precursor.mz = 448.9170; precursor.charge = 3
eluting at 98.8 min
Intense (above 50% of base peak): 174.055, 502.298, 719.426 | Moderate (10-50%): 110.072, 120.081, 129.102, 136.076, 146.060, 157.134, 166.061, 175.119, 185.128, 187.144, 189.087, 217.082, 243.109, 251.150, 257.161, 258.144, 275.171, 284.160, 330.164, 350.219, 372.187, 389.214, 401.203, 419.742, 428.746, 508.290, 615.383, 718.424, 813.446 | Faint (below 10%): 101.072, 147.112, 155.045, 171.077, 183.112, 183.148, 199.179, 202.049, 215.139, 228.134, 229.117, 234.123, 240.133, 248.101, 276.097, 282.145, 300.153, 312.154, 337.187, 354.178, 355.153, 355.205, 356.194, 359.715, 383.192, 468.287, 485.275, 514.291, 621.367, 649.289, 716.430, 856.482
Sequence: (fo)-TSIAIDTIINQK - 0.40; else TS(fo)IAIDTIINQK - 0.25; else T(fo)SIAIDTIINQK - 0.15; else another sequence or form - 0.20
Positional isomers that this scan does not fully resolve.
Observed mass: 1343.729 Da
Fragment matches under the best match: 147.112 is y1 +K | 275.171 is y2 +Q | 389.214 is y3 +N | 502.298 is y4 +I | 615.383 is y5 +I | 716.430 is y6 +T | 508.290 is y9²⁺ +AID | 217.082 is b2 +(fo)-TS | 330.164 is b3 +I | 401.203 is b4 +A | 514.291 is b5 +I | 129.102 is y1-H2O | 257.161 is y2-H2O | 258.144 is y2-NH3 | 372.187 is y3-NH3 | 485.275 is y4-NH3 | 813.446 is y7-H2O | 312.154 is b3-H2O | 383.192 is b4-H2O | 189.087 is a2 | 300.153 is internal-AID | 356.194 is internal-INQ | 101.072 is Q immonium

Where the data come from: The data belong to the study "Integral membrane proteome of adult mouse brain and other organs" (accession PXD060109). Sample source (organism): Mus musculus. Recorded for this sample: genotype: wild type; material: heart; extract: integral membrane fraction (carbonate-extracted); time: adult. Digestion enzyme: trypsin.